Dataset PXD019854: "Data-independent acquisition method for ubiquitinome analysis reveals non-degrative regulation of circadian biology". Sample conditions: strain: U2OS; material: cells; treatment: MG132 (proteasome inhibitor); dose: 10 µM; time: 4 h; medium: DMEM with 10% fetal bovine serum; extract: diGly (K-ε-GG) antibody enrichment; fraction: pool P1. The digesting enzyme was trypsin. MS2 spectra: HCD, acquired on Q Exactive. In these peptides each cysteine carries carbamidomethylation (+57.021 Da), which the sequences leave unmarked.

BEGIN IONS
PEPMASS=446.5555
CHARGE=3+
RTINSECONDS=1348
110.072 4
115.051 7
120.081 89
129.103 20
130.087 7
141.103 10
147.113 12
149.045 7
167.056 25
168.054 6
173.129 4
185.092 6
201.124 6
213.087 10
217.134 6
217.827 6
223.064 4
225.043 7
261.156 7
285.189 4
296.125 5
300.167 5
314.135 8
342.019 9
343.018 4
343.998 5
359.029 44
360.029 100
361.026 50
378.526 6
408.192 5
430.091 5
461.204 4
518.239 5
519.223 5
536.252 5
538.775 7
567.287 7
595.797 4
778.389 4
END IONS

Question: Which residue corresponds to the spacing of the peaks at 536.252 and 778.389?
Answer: Gap of 242.137 observed, consistent with residue mass 242.138 for lysine (K) with a diglycine remnant of ubiquitin.

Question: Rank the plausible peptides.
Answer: FPDTVK(+114.04)QM(+15.99)NK - 0.99

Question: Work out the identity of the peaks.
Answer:
120.081 → Imm-F
129.103 → y1-H2O+
130.087 → y1-NH3+
147.113 → y1+
217.134 → a2+
261.156 → y2+
296.125 → internal PDT-H2O
314.135 → internal PDT
408.192 → y3+
461.204 → b4+
518.239 → y4-H2O+
519.223 → y4-NH3+
536.252 → y4+
595.797 → y9++
778.389 → y5+

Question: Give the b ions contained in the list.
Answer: b4.

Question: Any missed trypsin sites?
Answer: None.